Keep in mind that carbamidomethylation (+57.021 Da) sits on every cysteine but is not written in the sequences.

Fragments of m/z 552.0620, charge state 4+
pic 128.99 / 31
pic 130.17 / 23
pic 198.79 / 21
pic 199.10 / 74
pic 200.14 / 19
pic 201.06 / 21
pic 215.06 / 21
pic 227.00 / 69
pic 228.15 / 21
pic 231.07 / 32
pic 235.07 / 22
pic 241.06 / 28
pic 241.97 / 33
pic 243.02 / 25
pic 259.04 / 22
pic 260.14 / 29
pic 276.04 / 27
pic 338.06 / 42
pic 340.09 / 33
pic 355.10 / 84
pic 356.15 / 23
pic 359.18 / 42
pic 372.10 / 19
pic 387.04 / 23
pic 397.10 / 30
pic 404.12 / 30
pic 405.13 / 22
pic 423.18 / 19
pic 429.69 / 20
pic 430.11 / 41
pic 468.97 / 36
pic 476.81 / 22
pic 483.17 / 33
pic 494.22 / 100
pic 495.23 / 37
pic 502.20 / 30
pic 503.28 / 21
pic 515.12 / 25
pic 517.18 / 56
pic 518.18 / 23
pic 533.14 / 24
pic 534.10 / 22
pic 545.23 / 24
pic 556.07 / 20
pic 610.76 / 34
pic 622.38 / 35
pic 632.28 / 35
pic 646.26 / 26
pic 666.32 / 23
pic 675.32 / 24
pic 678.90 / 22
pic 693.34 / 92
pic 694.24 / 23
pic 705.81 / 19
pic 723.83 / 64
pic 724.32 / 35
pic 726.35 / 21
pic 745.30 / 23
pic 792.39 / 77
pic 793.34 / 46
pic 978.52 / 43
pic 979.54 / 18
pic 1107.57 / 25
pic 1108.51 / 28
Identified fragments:
m/z 494.22: y4
m/z 693.34: y6
m/z 355.10: b3
m/z 792.39: y7
m/z 199.10: a2
m/z 227.00: b2
m/z 723.83: y13^2
m/z 793.34: y7 isotope
m/z 978.52: y9
m/z 495.23: y4 isotope
m/z 622.38: y5
m/z 610.76: y11^2
m/z 483.17: y13^3
m/z 128.99: y1-H2O
m/z 397.10: y3
m/z 502.20: b4
m/z 260.14: y2
m/z 1107.57: y10
m/z 675.32: y12^2 or y6-H2O
m/z 545.23: y10-H2O^2
m/z 694.24: y6 isotope
m/z 356.15: b3 isotope
m/z 666.32: y12-H2O^2
m/z 979.54: y9 isotope
Matches:
  ILQFQEPELESVVAKPHLK	near certain, 99%
Mods: none
Formula: C102H165N25O29
Theoretical neutral mass: 2204.2205 Da
Error: -0.7 ppm
Intensity explained: 50%
Bond coverage: 13 of 18
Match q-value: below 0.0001
From protein: Serine acetyltransferase (Tery_3017, Q110A2)
Protein positions: 210-228
Organism: Trichodesmium erythraeum
Order not shown by the fragments: Q5-E6, P7-E8, S11-V12, L18-K19

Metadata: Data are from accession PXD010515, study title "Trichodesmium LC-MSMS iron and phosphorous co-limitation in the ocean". Species sampled: Trichodesmium erythraeum IMS101. The sample: strain: IMS101. Peptides were generated by digestion with trypsin. Analysis was carried out on Orbitrap Fusion. Fragment m/z values are accurate only to about 0.5.